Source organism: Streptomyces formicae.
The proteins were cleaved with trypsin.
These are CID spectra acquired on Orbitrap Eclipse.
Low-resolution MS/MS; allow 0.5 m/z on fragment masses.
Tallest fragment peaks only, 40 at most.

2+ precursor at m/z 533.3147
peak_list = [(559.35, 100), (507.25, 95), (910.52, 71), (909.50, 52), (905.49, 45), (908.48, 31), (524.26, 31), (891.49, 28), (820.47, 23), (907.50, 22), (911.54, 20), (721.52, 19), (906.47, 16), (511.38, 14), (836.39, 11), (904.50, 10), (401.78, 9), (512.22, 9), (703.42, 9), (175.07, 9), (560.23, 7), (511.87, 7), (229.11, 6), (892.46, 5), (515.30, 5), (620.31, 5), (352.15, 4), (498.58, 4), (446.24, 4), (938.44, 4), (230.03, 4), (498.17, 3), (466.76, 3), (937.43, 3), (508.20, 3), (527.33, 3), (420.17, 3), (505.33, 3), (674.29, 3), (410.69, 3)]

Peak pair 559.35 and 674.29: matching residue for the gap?
Spacing 114.94 -> aspartate (D), residue mass 115.03.

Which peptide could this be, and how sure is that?
[TMTpro]-SDLTVAR
Match confidence: 99%

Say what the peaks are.
175.07 y1; 229.11 y2-NH3; 446.24 y4; 507.25 b2; 508.20 b2 13C; 524.26 parent-H2O^2; 559.35 y5; 560.23 y5 13C; 620.31 b3; 674.29 y6; 703.42 b4-H2O; 721.52 b4; 820.47 b5; 891.49 b6; 892.46 b6 13C

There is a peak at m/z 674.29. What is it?
Ion y6 is the peak at m/z 674.29: the last 6 residues (DLTVAR), charge 1+.

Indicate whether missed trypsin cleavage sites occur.
No missed sites.

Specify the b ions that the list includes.
b2, b3, b4, b5 and b6.